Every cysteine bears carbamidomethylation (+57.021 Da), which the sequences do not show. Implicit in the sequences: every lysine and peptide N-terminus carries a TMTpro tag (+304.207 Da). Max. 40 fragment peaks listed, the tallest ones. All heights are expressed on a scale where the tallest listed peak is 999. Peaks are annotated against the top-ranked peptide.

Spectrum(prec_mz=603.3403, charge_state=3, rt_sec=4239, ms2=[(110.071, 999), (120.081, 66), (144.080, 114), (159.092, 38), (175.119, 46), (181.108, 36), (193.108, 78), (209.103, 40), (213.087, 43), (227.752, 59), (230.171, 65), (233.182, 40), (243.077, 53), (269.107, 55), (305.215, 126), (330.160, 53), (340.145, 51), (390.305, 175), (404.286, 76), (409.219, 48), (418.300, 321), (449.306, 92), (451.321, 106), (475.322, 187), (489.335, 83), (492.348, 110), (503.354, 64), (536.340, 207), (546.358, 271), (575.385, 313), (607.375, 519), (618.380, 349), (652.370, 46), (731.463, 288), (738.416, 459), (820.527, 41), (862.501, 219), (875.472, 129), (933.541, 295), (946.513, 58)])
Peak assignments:
y1	451.321
y4	738.416
y5	875.472
y6	946.513
b1	404.286
b2	503.354
b3	618.380
b4	731.463
b5	862.501
b6	933.541
int. AH-CO	181.108
int. AH	209.103
int. MAH	340.145
imm H	110.071
whole tag	305.215
Call: VVDLMAHM[+15.9949]AS[-18.0106]K - 0.90
Chemical formula: C67[13C]14H136N16[15N]4O21S2 | Precursor error: +0.5 ppm | Intensity explained: 51% | Bond coverage: 8 of 10 | Protein's organism: Homo sapiens

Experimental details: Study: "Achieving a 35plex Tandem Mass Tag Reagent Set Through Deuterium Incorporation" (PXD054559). Species sampled: Homo sapiens. Experimental condition: material: cells. The proteins were cleaved with trypsin. Fragmentation type: HCD.